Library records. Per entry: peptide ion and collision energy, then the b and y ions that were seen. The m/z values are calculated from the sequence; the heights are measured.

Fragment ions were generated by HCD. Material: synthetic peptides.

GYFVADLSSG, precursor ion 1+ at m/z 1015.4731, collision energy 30
163.071 (20) y2+
221.092 (250) b2+
250.103 (60) y3+
363.187 (40) y4+
368.160 (1000) b3+
467.229 (210) b4+
538.266 (90) b5+
549.251 (20) y6+
653.293 (110) b6+
766.377 (50) b7+
853.409 (20) b8+

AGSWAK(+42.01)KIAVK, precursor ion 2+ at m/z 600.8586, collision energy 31
129.066 (100) b2+
147.113 (780) y1+
216.098 (110) b3+
246.181 (270) y2+
317.218 (340) y3+
386.211 (30) b7++
400.274 (30) y7++
402.177 (90) b4+
430.302 (190) y4+
442.753 (40) b8++
473.214 (40) b5+
478.272 (50) b9++
493.313 (500) y8++
536.829 (510) y9++
558.397 (250) y5+
565.340 (420) y10++
643.320 (120) b6+
728.503 (440) y6+
771.415 (120) b7+
799.540 (1000) y7+
884.499 (230) b8+
955.536 (330) b9+
985.619 (200) y8+
1054.604 (230) b10+
1072.651 (50) y9+

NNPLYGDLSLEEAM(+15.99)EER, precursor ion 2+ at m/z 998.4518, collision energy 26
175.119 (20) y1+
229.093 (140) b2+
304.162 (20) y2+
326.146 (130) b3+
433.204 (30) y3+
439.230 (180) b4+
580.240 (40) y4+
602.293 (110) b5+
651.277 (70) y5+
774.342 (40) b7+
779.341 (50) y13++
780.319 (90) y6+
884.409 (1000) y15++
887.426 (50) b8+
909.362 (140) y7+
941.430 (20) y16++
974.458 (20) b9+
1022.446 (100) y8+
1109.478 (240) y9+
1222.562 (110) y10+
1337.589 (100) y11+
1394.610 (550) y12+
1557.674 (330) y13+
1670.758 (50) y14+
1767.811 (90) y15+

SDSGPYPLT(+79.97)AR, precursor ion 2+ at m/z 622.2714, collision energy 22
175.119 (110) y1+
203.066 (110) b2+
246.156 (100) y2+
290.098 (70) b3+
347.120 (100) b4+
427.170 (80) y3+
444.173 (20) b5+
449.215 (510) y7++
477.726 (330) y8++
521.242 (600) y9++
540.254 (50) y4+
607.236 (300) b6+
637.307 (1000) y5+
800.370 (90) y6+
817.373 (70) b8+
897.423 (370) y7+
954.444 (130) y8+
1041.476 (70) y9+

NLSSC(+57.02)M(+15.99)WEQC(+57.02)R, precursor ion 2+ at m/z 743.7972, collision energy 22
175.119 (80) y1+
228.134 (650) b2+
315.166 (170) b3+
335.150 (190) y2+
402.198 (30) b4+
463.208 (260) y3+
543.202 (130) y7++
562.229 (20) b5+
586.718 (120) y8++
592.251 (250) y4+
630.234 (840) y9++
686.776 (260) y10++
709.264 (50) b6+
778.330 (240) y5+
895.344 (50) b7+
925.365 (180) y6+
1024.386 (90) b8+
1085.396 (250) y7+
1152.445 (60) b9+
1172.428 (540) y8+
1259.460 (1000) y9+
1312.475 (30) b10+

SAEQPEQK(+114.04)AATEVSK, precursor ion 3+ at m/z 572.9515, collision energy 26
147.113 (20) y1+
159.076 (220) b2+
234.145 (40) y2+
288.119 (110) b3+
333.213 (20) y3+
416.178 (100) b4+
462.256 (30) y4+
474.261 (90) y8++
506.738 (20) b8++
538.291 (30) y9++
542.257 (20) b9++
563.304 (80) y5+
634.341 (160) y6+
651.338 (1000) y11++
705.378 (180) y7+
715.368 (90) y12++
770.332 (30) b7+
779.889 (200) y13++
815.408 (40) y14++
947.516 (30) y8+
1301.670 (40) y11+

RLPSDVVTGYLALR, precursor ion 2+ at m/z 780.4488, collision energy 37
175.119 (820) y1+
270.192 (240) b2+
288.203 (70) y2+
359.240 (70) y3+
384.224 (30) b7++
434.748 (50) b8++
463.259 (40) b9++
544.790 (60) b10++
569.304 (1000) b5+
601.332 (40) b11++
635.388 (40) y5+
636.851 (40) b12++
645.856 (50) y12++
668.373 (150) b6+
692.409 (130) y6+
702.398 (20) y13++
767.441 (150) b7+
793.457 (240) y7+
868.489 (50) b8+
892.525 (220) y8+
925.510 (380) b9+
991.594 (860) y9+
1088.573 (350) b10+
1106.620 (130) y10+
1193.652 (140) y11+
1201.658 (130) b11+
1272.695 (240) b12+
1290.705 (800) y12+
1385.779 (110) b13+
1403.789 (240) y13+

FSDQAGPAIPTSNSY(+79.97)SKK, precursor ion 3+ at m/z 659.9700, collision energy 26
147.113 (20) y1+
235.108 (170) b2+
350.135 (60) b3+
447.192 (30) y7++
478.193 (80) b4+
497.716 (20) y8++
546.242 (1000) y9++
549.230 (110) b5+
602.784 (60) y10++
605.269 (10) y4+
606.252 (50) b6+
638.303 (40) y11++
686.829 (330) y12++
692.302 (20) y5+
715.340 (680) y13++
750.858 (460) y14++
774.342 (170) b8+
814.888 (50) y15++
872.401 (360) y16++
887.426 (140) b9+
893.376 (70) y7+
915.917 (210) y17++
994.424 (70) y8+
1091.477 (740) y9+

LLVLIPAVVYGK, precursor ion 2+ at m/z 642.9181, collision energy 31
147.113 (20) y1+
204.134 (20) y2+
227.175 (660) b2+
326.244 (530) b3+
367.198 (80) y3+
423.758 (30) y8++
439.328 (320) b4+
466.266 (90) y4+
552.412 (40) b5+
565.334 (40) y5+
636.372 (20) y6+
733.424 (1000) y7+
846.508 (270) y8+
959.592 (300) y9+
1058.661 (270) y10+
1171.745 (10) y11+